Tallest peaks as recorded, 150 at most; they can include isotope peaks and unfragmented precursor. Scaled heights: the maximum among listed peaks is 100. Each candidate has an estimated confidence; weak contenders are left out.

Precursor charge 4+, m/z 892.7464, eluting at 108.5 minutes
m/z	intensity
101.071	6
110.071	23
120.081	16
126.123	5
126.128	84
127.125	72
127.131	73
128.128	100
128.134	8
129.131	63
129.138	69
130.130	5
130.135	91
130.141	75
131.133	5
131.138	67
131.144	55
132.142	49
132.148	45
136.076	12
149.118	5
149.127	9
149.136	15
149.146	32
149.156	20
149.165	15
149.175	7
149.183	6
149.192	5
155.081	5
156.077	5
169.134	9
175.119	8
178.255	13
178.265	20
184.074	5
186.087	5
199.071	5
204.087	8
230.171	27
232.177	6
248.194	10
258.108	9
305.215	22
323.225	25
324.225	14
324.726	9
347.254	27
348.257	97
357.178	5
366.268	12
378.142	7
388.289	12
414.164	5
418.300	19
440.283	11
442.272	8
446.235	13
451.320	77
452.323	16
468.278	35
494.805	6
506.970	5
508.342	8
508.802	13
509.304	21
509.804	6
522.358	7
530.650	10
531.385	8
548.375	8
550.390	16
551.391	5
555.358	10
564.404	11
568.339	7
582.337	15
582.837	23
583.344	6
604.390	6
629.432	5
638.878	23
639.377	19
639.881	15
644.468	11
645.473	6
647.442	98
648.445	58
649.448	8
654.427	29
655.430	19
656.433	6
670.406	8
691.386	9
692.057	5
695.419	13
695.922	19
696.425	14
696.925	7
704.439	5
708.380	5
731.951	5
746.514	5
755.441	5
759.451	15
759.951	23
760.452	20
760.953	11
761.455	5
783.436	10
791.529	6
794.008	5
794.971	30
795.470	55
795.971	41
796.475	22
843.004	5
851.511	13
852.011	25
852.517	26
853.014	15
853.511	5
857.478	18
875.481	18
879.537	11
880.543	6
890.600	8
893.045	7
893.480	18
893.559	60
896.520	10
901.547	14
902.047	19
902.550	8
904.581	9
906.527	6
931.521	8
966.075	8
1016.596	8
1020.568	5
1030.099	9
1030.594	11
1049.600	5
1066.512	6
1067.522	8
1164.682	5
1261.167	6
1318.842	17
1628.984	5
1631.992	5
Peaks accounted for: 451.32 -> y_1; 550.39 -> y_2; 647.44 -> y_3; 746.51 -> y_4; 442.27 -> b_1; 555.36 -> b_2; 654.43 -> b_3; 879.54 -> b_6; 1016.60 -> b_7; 508.80 -> b_7 2+; 582.34 -> b_8 2+; 638.88 -> b_9 2+; 695.42 -> b_10 2+; 759.45 -> b_11 2+; 794.97 -> b_12 2+; 851.51 -> b_13 2+; 629.43 -> y_3-H2O; 843.00 -> b_13-NH3 2+; 357.18 -> VQE internal; 101.07 -> imm Q; 110.07 -> imm H; 120.08 -> imm F; 305.22 -> intact tag; 126.12 -> tag reporter; 126.13 -> tag reporter; 127.13 -> tag reporter; 127.13 -> tag reporter; 128.13 -> tag reporter; 128.13 -> tag reporter; 129.13 -> tag reporter; 129.14 -> tag reporter; 130.13 -> tag reporter; 130.14 -> tag reporter; 130.14 -> tag reporter; 131.13 -> tag reporter; 131.14 -> tag reporter; 131.14 -> tag reporter; 132.14 -> tag reporter; 132.15 -> tag reporter; 452.32 -> y_1 iso1; 509.30 -> b_7 2+ iso1; 509.80 -> b_7 2+ iso2; 551.39 -> y_2 iso1; 582.84 -> b_8 2+ iso1; 583.34 -> b_8 2+ iso2; 639.38 -> b_9 2+ iso1; 639.88 -> b_9 2+ iso2; 648.45 -> y_3 iso1; 649.45 -> y_3 iso2; 655.43 -> b_3 iso1; 656.43 -> b_3 iso2; 695.92 -> b_10 2+ iso1; 696.43 -> b_10 2+ iso2; 696.93 -> b_10 2+ iso3; 759.95 -> b_11 2+ iso1; 760.45 -> b_11 2+ iso2; 760.95 -> b_11 2+ iso3; 795.47 -> b_12 2+ iso1; 795.97 -> b_12 2+ iso2; 796.48 -> b_12 2+ iso3; 852.01 -> b_13 2+ iso1; 852.52 -> b_13 2+ iso2; 853.01 -> b_13 2+ iso3; 880.54 -> b_6 iso1
Proposed peptide: (tmtpro)-HLVPGAHFLLQALVQEMSGSEASNVPVK(tmtpro) picked at isotope +1
Confidence: 40%
Other contenders: (tmtpro)-HLVPGAHFLLQALVQ(deam)EMSGSEASNVPVK(tmtpro) - 25%; (tmtpro)-HLVPGAHFLLQALVQEMSGSEASN(deam)VPVK(tmtpro) - 10%; (tmtpro)-HLVPGAHFLLQ(deam)ALVQEMSGSEASNVPVK(tmtpro) - 10%
Precursor neutral mass: 3566.956 Da (M+1 peak)

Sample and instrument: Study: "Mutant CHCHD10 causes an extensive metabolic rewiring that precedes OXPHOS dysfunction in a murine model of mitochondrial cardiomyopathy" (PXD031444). Species: Mus musculus. Sample conditions: material: heart. Protein digestion was performed with trypsin. Acquired on Orbitrap Fusion Lumos with HCD.